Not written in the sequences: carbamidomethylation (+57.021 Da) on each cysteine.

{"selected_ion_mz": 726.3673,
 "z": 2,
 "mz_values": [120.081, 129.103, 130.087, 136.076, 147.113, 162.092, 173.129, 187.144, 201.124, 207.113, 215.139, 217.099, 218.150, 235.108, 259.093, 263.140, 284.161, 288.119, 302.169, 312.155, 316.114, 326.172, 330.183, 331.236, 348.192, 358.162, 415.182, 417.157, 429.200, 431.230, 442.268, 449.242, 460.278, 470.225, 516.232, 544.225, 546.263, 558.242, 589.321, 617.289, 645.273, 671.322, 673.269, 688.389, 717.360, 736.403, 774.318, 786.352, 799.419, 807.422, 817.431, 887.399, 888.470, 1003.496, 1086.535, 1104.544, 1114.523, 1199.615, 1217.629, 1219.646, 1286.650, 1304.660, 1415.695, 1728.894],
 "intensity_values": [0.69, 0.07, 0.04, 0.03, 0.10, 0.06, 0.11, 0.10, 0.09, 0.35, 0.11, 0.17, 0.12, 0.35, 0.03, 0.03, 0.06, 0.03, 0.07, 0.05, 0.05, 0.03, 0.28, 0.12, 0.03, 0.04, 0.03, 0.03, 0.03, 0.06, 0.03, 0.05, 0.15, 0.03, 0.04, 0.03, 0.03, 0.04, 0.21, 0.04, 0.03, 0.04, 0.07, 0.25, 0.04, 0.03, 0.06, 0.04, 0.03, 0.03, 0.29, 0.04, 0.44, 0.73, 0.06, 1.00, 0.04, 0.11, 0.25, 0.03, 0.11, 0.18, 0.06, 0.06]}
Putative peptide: FSLTDAEVEELAK - confident
PTMs: none | Matched intensity: 87% | Bonds covered: 12 of 12 | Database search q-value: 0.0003
Peak identities:
m/z 1104.544: y_10
m/z 1003.496: y_9
m/z 120.081: Imm-F
m/z 888.470: y_8
m/z 207.113: a_2
m/z 235.108: b_2
m/z 817.431: y_7
m/z 330.183: b_3-H2O
m/z 688.389: y_6
m/z 1217.629: y_11
m/z 589.321: y_5
m/z 1304.660: y_12
m/z 217.099: b_2-H2O
m/z 460.278: y_4
m/z 331.236: y_3
m/z 218.150: y_2
m/z 1286.650: y_12-H2O
m/z 215.139: internal LT
m/z 1199.615: y_11-H2O
m/z 187.144: internal LT-CO
m/z 147.113: y_1
m/z 201.124: y_2-NH3
m/z 129.103: y_1-H2O
m/z 302.169: internal SLT
m/z 431.230: b_4-H2O
m/z 1086.535: y_10-H2O
m/z 284.161: internal SLT-H2O
m/z 316.114: internal DAE
m/z 449.242: b_4
m/z 358.162: internal EVE
m/z 130.087: y_1-NH3
m/z 717.360: parent-H2O²⁺
m/z 617.289: b_6-H2O
m/z 288.119: internal TDA
m/z 348.192: b_3
m/z 799.419: y_7-H2O
m/z 442.268: y_4-H2O
m/z 429.200: internal AEVE
m/z 546.263: b_5-H2O
m/z 415.182: internal DAEV
m/z 259.093: internal EE

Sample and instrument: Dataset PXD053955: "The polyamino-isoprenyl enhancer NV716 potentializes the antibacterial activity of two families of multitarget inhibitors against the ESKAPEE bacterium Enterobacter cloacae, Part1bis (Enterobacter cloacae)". Sample: Enterobacter cloacae. Experimental condition: strain: ATCC 23355; material: cell lysate; extract: streptavidin enrichment of click-labelled proteins. Digestion of the proteins employed trypsin. What were the spectra measured on? Q Exactive Plus. Multiply charged fragments may be listed at their singly charged m/z, since the data were charge-deconvoluted.